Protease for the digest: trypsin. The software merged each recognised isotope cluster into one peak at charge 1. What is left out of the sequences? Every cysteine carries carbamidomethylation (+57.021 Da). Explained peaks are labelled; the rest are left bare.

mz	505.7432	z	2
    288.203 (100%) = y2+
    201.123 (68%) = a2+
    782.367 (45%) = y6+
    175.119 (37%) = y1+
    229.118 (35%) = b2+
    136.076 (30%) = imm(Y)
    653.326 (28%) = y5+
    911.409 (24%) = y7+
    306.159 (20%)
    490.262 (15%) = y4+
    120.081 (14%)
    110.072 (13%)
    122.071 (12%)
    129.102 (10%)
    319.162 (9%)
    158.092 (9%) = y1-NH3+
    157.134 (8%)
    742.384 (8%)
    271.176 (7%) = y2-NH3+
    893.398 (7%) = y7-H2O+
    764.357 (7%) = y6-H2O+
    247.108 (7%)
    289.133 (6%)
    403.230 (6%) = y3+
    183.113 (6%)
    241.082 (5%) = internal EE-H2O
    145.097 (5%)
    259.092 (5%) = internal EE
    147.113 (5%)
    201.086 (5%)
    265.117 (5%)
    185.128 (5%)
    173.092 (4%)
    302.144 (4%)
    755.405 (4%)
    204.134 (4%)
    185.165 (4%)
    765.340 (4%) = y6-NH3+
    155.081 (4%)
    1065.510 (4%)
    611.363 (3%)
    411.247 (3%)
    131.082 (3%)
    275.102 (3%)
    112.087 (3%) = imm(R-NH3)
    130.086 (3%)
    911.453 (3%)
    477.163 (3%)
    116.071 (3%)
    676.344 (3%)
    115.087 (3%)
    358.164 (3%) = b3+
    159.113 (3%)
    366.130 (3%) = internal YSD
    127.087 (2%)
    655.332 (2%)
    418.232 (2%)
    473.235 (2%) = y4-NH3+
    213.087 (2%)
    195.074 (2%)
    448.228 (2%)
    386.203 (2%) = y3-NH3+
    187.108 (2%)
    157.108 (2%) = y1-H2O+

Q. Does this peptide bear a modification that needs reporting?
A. No, none.

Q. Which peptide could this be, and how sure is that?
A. VEEYSDLR
Chance of being right: 99%

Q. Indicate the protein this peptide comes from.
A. Structural maintenance of chromosomes protein (SFRICE_007152, A0A2H1V4J8, Spodoptera frugiperda), residues 264 to 271 (other genes whose proteins hold it: 1).

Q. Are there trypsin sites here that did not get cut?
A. No missed cleavages.

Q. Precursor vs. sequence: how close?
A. +0.2 ppm, based on a calculated m/z of 505.7431.